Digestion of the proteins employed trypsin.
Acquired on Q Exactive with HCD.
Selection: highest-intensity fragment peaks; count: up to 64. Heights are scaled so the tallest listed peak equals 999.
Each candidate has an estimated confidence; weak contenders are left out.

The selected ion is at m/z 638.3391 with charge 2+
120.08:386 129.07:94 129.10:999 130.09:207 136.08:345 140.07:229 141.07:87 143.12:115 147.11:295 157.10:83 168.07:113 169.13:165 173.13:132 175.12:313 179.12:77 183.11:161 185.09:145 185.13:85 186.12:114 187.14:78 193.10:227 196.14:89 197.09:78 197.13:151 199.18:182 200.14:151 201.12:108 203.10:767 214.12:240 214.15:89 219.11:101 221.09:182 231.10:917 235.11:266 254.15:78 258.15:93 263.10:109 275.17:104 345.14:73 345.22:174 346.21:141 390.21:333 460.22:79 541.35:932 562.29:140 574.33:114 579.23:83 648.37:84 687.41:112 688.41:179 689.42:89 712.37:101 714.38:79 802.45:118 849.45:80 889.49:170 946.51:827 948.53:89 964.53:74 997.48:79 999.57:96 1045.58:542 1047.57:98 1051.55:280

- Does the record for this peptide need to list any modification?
  Modifications to report: none.

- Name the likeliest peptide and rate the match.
  TEVGSNFPVGLR
How sure: 99%

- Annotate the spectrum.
  541.35 (y5); 231.10 (b2); 946.51 (y9); 203.10 (a2); 1045.58 (y10); 120.08 (imm(F)); 175.12 (y1); 688.41 (y6); 345.22 (y3); 889.49 (y8); 802.45 (y7); 254.15 (PVG internal)

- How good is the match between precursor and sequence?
  The calculated m/z is 638.3382, so the error is +1.4 ppm.

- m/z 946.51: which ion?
  The annotation at m/z 946.51 is y9, which stands for the last 9 residues (GSNFPVGLR), charge 1+.

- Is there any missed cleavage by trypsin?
  No.